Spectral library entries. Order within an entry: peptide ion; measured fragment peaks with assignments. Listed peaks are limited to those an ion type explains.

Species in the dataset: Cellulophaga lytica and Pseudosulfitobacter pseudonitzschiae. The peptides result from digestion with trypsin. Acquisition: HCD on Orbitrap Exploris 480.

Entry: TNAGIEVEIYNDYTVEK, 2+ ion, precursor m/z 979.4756
pk 129.1028 10 <y1-H2O> / pk 147.1134 9 <y1> / pk 216.0982 54 <b2> / pk 258.1457 8 <y2-H2O> / pk 276.1566 11 <y2> / pk 287.1357 22 <b3> / pk 326.1440 10 <b4-H2O> / pk 327.1301 26 <b4-NH3> / pk 344.1567 56 <b4> / pk 371.1929 11 <internal AGIE>
pk 375.2260 10 <y3> / pk 429.2479 31 <a5> / pk 439.2313 12 <b5-H2O> / pk 440.2124 19 <b5-NH3> / pk 457.2422 22 <b5> / pk 476.2711 22 <y4> / pk 568.2757 13 <b6-H2O> / pk 569.2553 16 <b6-NH3> / pk 586.2830 18 <b6> / pk 639.3376 24 <y5>
pk 668.3311 12 <b7-NH3> / pk 754.3628 15 <y6> / pk 814.3979 10 <b8> / pk 868.4084 33 <y7> / pk 970.4713 10 <prec-H2O++> / pk 1031.4690 79 <y8> / pk 1144.5535 52 <y9> / pk 1255.5967 10 <y10-H2O> / pk 1273.5973 100 <y10> / pk 1372.6638 58 <y11>
pk 1483.7024 16 <y12-H2O> / pk 1501.7092 72 <y12> / pk 1671.8281 16 <y14>
Estimated confidence: 0.99